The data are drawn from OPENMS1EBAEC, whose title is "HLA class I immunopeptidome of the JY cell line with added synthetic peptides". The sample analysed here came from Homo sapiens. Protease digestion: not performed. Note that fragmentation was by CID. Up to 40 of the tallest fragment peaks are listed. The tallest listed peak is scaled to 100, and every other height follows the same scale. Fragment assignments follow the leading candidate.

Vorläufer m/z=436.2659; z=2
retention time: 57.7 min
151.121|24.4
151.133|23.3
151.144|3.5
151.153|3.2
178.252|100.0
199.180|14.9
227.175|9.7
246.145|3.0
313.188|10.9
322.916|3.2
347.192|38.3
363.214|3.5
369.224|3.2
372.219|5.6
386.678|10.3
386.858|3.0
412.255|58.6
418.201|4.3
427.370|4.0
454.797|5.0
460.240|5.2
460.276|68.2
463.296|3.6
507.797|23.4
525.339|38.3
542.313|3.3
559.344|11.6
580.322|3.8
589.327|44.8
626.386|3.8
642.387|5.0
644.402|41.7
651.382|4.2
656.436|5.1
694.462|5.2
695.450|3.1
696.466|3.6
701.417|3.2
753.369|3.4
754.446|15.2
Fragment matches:
mz,ion
460.28,y4
412.26,b5
525.34,b6
347.19,y3
754.45,b8
559.34,y5
313.19,b4
626.39,b7
542.31,y5-NH3
701.42,y7
246.15,y2
Ranking: {"AVAAVLTQV": "firm"}
PTMs: none
Chemical formula: C39H70N10O12
Calculated mass: 870.5175 Da
Mass error: -0.3 ppm
Backbone bonds with an ion: 6 of 8
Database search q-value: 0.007
From protein: Sigma non-opioid intracellular receptor 1 (SIGMAR1, Q99720)
Position in protein: 17-25
Species: Homo sapiens
Precursor neutral mass: 870.517 Da
Residues the ladder does not order: A1-V2